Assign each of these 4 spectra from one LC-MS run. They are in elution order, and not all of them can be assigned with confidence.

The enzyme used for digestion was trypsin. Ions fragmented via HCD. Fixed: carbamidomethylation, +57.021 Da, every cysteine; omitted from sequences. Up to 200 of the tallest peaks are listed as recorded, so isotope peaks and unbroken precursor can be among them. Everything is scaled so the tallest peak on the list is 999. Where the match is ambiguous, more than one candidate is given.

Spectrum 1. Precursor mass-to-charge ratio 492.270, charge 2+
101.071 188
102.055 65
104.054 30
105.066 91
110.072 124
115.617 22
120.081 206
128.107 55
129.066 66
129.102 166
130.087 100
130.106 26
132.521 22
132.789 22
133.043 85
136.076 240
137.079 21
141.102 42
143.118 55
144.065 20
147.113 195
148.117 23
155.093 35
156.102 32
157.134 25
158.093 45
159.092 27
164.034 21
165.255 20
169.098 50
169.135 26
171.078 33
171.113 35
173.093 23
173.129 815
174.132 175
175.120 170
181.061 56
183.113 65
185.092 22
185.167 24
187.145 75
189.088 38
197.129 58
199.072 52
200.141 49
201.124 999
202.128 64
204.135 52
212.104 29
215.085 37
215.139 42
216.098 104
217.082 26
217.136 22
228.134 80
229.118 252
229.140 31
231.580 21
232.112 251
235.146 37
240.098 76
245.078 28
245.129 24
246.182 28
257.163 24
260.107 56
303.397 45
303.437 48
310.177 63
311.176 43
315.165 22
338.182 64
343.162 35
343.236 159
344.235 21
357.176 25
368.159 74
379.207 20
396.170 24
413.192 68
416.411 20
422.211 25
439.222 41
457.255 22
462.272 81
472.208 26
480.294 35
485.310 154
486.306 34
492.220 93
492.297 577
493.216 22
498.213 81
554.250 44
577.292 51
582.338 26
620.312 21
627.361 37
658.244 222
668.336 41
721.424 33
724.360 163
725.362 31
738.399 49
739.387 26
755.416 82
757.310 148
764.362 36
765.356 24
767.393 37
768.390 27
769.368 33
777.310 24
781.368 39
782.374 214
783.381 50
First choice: DIQFHPVK (confidence 0.85)
Mods: none; Explained intensity: 30%; Cleavages seen: 6 of 7; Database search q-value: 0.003
Marked peaks: 147.113 [y1] | 246.182 [y2] | 343.236 [y3] | 480.294 [y4] | 627.361 [y5] | 755.416 [y6] | 229.118 [b2] | 357.176 [b3] | 129.102 [y1-H2O] | 130.087 [y1-NH3] | 738.399 [y6-NH3] | 201.124 [a2] | 413.192 [internal QFH] | 101.071 [Q immonium] | 110.072 [H immonium] | 120.081 [F immonium] | 130.106 [y1-H2O isotope] | 148.117 [y1 isotope] | 202.128 [a2 isotope]

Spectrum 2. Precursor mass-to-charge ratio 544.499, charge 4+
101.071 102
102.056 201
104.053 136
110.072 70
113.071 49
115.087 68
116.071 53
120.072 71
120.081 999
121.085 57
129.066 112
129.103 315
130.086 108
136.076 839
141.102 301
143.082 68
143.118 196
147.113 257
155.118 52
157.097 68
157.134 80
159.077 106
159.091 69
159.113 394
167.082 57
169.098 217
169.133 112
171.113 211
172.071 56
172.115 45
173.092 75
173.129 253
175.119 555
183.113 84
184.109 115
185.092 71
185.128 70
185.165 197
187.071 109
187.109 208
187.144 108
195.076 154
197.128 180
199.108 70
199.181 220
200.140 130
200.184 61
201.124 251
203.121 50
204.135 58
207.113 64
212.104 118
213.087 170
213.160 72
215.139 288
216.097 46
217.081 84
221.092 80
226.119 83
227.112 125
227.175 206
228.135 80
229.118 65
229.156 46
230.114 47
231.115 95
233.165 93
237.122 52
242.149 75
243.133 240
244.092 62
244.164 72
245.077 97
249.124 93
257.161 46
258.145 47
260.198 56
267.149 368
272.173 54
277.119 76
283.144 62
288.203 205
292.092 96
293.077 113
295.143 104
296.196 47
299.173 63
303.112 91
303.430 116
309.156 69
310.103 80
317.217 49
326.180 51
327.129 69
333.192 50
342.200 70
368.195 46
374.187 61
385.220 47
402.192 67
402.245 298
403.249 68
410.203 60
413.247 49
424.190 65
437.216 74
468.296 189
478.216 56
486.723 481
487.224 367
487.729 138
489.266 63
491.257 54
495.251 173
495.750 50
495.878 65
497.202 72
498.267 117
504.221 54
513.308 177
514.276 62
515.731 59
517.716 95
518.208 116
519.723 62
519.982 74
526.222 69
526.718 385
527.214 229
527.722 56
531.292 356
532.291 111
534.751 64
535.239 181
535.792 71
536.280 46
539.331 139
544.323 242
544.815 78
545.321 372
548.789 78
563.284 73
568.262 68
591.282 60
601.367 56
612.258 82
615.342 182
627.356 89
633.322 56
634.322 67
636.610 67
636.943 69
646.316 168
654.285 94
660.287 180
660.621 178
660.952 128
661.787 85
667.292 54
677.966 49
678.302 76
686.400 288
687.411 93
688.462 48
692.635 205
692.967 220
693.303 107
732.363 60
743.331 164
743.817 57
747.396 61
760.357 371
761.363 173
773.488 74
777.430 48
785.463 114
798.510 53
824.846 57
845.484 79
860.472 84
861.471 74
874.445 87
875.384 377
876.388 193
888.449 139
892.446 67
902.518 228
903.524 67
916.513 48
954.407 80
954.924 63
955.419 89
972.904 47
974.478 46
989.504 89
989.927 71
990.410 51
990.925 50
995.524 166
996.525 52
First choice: VPAGTTYYVVNPDNDENLR plus a calcium ion in place of two protons (+37.947 Da), site not determined (confidence 0.90)
Marked peaks: 175.119 [y1] | 288.203 [y2] | 402.245 [y3] | 531.292 [y4] | 646.316 [y5] | 760.357 [y6] | 612.258 [y10(2+)] | 661.787 [y11(2+)] | 743.331 [y12(2+)] | 824.846 [y13(2+)] | 875.384 [y14(2+)] | 954.407 [y16(2+)] | 989.927 [y17(2+)] | 197.128 [b2] | 385.220 [y3-NH3] | 169.133 [a2] | 212.104 [internal AGT-H2O] | 226.119 [internal PAG] | 230.114 [internal AGT] | 591.282 [internal PAGTTY] | 102.056 [E immonium] | 136.076 [Y immonium] | 403.249 [y3 isotope] | 532.291 [y4 isotope] | 761.363 [y6 isotope]

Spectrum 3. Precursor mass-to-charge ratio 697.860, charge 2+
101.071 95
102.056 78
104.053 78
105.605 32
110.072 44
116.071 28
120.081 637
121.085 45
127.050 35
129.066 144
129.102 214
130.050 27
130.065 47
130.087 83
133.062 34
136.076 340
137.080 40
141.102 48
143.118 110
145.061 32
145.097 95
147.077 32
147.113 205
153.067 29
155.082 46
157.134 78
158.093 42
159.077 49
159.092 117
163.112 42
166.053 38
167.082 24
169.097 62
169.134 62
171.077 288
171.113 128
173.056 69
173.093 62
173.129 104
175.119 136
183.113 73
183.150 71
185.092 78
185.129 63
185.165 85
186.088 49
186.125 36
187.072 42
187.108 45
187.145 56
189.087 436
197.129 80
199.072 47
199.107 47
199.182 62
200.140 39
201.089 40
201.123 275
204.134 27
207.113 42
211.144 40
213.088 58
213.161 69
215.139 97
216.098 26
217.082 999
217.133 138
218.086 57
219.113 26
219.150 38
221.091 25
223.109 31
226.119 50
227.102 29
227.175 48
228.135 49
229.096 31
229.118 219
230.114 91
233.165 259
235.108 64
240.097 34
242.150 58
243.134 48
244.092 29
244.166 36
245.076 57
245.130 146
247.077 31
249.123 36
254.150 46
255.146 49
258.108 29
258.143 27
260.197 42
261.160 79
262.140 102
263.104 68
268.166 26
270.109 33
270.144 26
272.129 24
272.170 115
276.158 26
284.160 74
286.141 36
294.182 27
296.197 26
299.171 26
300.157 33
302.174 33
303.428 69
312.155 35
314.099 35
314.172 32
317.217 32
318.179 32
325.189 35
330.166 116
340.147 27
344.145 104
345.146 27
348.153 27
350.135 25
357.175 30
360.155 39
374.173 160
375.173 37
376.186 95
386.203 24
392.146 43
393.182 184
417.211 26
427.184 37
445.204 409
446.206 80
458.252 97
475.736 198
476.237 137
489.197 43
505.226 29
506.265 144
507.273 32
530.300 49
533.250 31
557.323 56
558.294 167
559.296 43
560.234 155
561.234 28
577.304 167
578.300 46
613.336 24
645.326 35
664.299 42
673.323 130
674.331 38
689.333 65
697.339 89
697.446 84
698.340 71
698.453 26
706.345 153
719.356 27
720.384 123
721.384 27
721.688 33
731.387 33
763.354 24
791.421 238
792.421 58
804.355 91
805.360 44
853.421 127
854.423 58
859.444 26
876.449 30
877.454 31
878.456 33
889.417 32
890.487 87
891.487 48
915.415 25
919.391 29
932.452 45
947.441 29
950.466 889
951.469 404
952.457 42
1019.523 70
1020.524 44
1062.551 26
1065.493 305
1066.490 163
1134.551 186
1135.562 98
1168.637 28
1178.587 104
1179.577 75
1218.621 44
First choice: LFN[Deamidated]EVAYVWPR (confidence 0.99)
Mods: deamidation on N3; Explained intensity: 20%; Cleavages seen: 9 of 10; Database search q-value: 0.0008
Marked peaks: 175.119 [y1] | 272.170 [y2] | 458.252 [y3] | 557.323 [y4] | 720.384 [y5] | 791.421 [y6] | 890.487 [y7] | 1019.523 [y8] | 1134.551 [y9] | 261.160 [b2] | 376.186 [b3] | 505.226 [b4] | 158.093 [y1-NH3] | 255.146 [y2-NH3] | 233.165 [a2] | 300.157 [internal EVA] | 344.145 [internal N[Deamidated]EV] | 392.146 [internal FN[Deamidated]E] | 102.056 [E immonium] | 120.081 [F immonium] | 136.076 [Y immonium] | 159.092 [W immonium] | 121.085 [F immonium isotope] | 137.080 [Y immonium isotope] | 345.146 [internal N[Deamidated]EV isotope] | 721.384 [y5 isotope] | 792.421 [y6 isotope] | 891.487 [y7 isotope] | 1020.524 [y8 isotope] | 1135.562 [y9 isotope]

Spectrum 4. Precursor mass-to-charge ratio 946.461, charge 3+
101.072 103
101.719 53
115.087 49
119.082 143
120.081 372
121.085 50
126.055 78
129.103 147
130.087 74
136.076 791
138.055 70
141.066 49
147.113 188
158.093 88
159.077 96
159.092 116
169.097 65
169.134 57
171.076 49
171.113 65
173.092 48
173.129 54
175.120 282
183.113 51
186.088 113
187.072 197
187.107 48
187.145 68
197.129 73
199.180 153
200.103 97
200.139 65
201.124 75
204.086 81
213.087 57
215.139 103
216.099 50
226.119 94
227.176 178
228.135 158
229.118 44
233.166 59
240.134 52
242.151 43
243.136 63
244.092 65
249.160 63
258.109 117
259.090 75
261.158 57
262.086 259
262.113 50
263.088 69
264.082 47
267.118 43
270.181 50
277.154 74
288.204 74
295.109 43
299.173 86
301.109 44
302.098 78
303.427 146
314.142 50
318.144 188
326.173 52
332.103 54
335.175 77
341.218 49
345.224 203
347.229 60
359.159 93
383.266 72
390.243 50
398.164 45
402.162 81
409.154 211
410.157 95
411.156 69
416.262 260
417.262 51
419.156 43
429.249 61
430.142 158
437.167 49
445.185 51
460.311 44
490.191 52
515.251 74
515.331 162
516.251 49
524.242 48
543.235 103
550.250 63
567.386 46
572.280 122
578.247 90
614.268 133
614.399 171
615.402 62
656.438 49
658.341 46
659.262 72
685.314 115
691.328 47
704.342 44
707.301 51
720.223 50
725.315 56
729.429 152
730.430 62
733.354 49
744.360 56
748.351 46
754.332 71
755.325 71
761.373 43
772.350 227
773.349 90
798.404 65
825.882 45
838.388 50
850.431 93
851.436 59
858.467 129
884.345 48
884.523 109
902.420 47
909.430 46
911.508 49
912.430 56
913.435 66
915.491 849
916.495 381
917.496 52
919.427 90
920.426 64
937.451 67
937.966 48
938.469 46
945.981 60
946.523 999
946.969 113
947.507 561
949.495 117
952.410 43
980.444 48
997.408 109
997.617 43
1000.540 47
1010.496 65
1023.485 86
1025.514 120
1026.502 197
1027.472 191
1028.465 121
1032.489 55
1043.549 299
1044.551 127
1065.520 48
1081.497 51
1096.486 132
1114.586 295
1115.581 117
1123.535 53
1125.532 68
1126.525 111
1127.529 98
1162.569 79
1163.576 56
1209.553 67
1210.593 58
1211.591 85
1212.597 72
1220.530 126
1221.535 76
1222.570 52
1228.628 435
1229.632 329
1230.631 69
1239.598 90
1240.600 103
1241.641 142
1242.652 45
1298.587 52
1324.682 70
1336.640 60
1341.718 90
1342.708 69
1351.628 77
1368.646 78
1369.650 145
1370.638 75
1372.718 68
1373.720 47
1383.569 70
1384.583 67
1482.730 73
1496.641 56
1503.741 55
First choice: no reliable match